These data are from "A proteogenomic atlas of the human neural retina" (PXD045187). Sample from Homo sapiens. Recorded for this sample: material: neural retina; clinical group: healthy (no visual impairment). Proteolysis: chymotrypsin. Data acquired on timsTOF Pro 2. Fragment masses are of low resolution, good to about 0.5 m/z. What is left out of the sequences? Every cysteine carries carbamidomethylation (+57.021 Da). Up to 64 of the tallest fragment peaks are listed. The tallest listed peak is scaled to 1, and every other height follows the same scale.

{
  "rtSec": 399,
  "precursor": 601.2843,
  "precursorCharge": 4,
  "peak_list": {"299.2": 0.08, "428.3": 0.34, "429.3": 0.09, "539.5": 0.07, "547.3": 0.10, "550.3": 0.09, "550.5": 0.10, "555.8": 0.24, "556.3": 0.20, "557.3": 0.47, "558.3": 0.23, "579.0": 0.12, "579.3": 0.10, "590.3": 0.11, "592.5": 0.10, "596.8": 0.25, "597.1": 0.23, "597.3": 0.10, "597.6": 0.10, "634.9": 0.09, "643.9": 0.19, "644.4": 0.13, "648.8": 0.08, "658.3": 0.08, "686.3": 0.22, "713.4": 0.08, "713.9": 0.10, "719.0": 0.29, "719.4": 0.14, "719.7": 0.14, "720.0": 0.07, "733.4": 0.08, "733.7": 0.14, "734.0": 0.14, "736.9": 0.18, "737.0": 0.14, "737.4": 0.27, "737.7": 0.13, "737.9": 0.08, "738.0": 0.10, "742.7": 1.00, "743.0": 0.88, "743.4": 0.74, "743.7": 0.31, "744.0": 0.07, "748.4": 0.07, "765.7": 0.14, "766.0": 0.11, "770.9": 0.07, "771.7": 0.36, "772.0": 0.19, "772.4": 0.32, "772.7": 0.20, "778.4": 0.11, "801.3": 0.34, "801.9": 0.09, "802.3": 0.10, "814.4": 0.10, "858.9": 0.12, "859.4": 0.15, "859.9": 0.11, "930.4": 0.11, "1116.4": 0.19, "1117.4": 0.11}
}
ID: RAAEEEDEADPKRQKTENGASA (confident, 99%)
Mods: none
Elemental formula: C95H156N32O41
Theoretical neutral mass: 2401.1106 Da
Precursor mass error: -1.0 ppm
Intensity explained: 37%
Bonds covered: 9 of 21
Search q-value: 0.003
Source protein: Parathymosin (PTMS, P20962)
Protein positions: 81-102
Measured neutral mass: 2401.108 Da
Cleavage: one end was not made by the enzyme
Order not shown by the fragments: R1-A3, A9-D10, P11-A20
Fragment matches: 742.7 -> b20^3, 557.3 -> b5, 771.7 -> b21^3, 428.3 -> b4, 801.3 -> b7, 596.8 -> prec-H2O^4, 558.3 -> b5 M+1, 686.3 -> b6, 1116.4 -> b10, 643.9 -> y12^2, 736.9 -> y14^2, 858.9 -> y16^2, 930.4 -> b8, 1117.4 -> b10 M+1, 429.3 -> b4 M+1, 658.3 -> a6, 299.2 -> b3